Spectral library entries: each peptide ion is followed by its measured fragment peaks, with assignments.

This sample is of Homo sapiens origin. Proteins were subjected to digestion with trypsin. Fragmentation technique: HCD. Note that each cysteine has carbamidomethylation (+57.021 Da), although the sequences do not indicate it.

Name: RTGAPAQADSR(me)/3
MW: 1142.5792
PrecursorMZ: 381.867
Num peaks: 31
84.05 265 imm. Q-NH3
86.10 53
92.79 91
100.17 60
101.07 260 imm. Q
102.06 55
103.09 85
110.07 51
129.10 92
147.11 52
149.02 72
156.95 207
175.12 57
189.13 74 y1+
190.92 50
238.90 53
242.14 229 b5++
276.17 570 y2+
286.64 203 y5-H2O++
350.16 98
351.59 52
358.22 186 a4+
386.21 999 b4+
391.19 105 y3+
462.23 215 y4+
487.03 47
526.31 191 a6+
554.30 255 b6+
573.26 171 y5-NH3+
590.29 115 y5+
661.32 76 y6+
Match confidence: 99%

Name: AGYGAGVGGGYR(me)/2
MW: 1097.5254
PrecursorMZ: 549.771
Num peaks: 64
86.10 34
101.07 26 a2+
113.07 32
115.09 31
120.08 58
124.04 57
129.07 64 b2+
129.10 38
136.08 999 imm. Y
155.08 45
172.11 27 y1-NH3+
175.12 31
186.09 30 int GAG
189.14 79 y1+
193.10 69 int GY-CO
221.09 114 int GY
238.12 26
247.11 54
257.12 53
257.16 41
278.11 73 int GYG
292.13 65 b3+
304.13 53
318.15 54
321.16 64 a4+
349.15 116 b4+
375.16 83
392.19 122 y3-NH3+
403.20 56
420.19 33 b5+
420.23 40
449.21 63 y4-NH3+
455.24 37
459.20 41 b6-H2O+
466.24 126 y4+
467.24 28
474.24 45
476.73 38
505.25 51
516.44 26
523.26 766 y5+
532.12 26
534.78 25
534.95 77
535.12 29
535.29 32
539.45 29
539.62 31
540.76 115 parent-H2O++
542.29 35
542.46 47
558.27 47 b7-H2O+
601.83 37
622.33 187 y6+
625.83 25
633.83 34
641.54 33
650.35 27
662.32 35 y7-NH3+
679.35 705 y7+
690.88 46
722.88 55
750.39 224 y8+
807.41 503 y9+
Match confidence: 99%

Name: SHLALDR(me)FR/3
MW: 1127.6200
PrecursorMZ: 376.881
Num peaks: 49
86.10 197 imm. L/I
87.06 13
110.07 221 imm. H
112.09 22 imm. R-NH3
120.08 52 imm. F
122.07 23
152.08 61
157.13 70 int LA-CO
166.06 49
167.09 70
175.12 75 y1+
179.09 52
180.08 26
185.13 44 int LA
195.09 54
197.10 138 a2+
207.09 41 b2-H2O+
208.07 120
223.16 40 int HL-CO
225.10 463 b2+
235.12 16
246.66 195 y3++
251.15 31 int HL
304.17 19 y4++
322.19 29 y2+
323.85 15
338.18 56 b3+
347.87 397 y8+++
359.20 35
359.53 38
360.71 24 y5++
361.21 21
361.53 15
365.20 27
370.88 22 parent-H2O+++
371.21 23 parent-H2O+++ iso1
385.26 15
387.72 20 y6-NH3++
396.23 348 y6++
444.26 53 y7-NH3++
448.90 17
452.77 999 y7++
521.30 37 y8++
576.29 15
590.30 22 y4-NH3+
703.40 30
748.44 24
760.41 16
774.42 25 y6-NH3+
Match confidence: 99%

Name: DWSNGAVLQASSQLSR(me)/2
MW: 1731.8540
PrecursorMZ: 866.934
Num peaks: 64
130.07 54
136.08 57
159.09 67 imm. W
189.14 53 y1+
226.12 56
243.11 50 int NGA
259.10 48 int SNG
274.12 157 a2+
276.17 87 y2+
284.10 50 b2-H2O+
302.11 180 b2+
309.16 56
313.11 53
327.17 62
354.18 59
412.18 52
425.21 49
429.21 54
560.21 72 b5+
596.21 54
604.34 127 y5+
608.35 126
613.24 74 b6-H2O+
614.23 133 b6-NH3+
631.24 113 b6+
665.37 138
665.67 63
666.01 56
691.37 317 y6+
712.32 48 b7-H2O+
713.29 65 b7-NH3+
730.31 68 b7+
762.41 535 y7+
787.40 53
798.39 50
825.40 57 b8-H2O+
828.43 61
836.93 47
843.40 55 b8+
872.45 61 y8-H2O+
873.45 98 y8-NH3+
885.45 61
890.47 657 y8+
894.97 48
927.47 61
936.49 58
942.48 209
962.49 96
969.50 50
986.52 53 y9-NH3+
998.02 88
998.51 63
1003.55 999 y9+
1033.52 54
1042.51 57
1069.55 66
1102.63 488 y10+
1120.49 96
1135.60 74
1173.66 124 y11+
1230.68 206 y12+
1344.74 80 y13+
1431.76 88 y14+
1432.74 75
Match confidence: 99%

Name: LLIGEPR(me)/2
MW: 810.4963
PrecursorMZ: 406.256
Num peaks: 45
65.04 12
70.07 315 imm. P
71.09 10
72.08 97
84.05 16 imm. E-H2O
84.08 20
86.10 999 imm. L/I
87.06 10
92.79 21
110.07 19
115.09 24
120.08 98
129.10 12
149.02 12
159.08 10
169.13 40
171.11 12 int IG
171.15 10
175.12 44
185.16 10
189.13 26 y1+
199.18 585 a2+
201.12 10
212.14 29
227.18 311 b2+
255.14 28
269.16 11 y2-NH3+
286.19 300 y2+
293.17 35 y5++
300.15 10 int IGE
393.23 19
401.29 21
415.23 21 y3+
454.24 50 y4-H2O+
454.58 39
454.91 12
472.25 315 y4+
479.58 20
479.91 12
487.27 42
487.60 39
514.37 24
568.31 25 y5-NH3+
585.33 504 y5+
698.42 61 y6+
Match confidence: 99%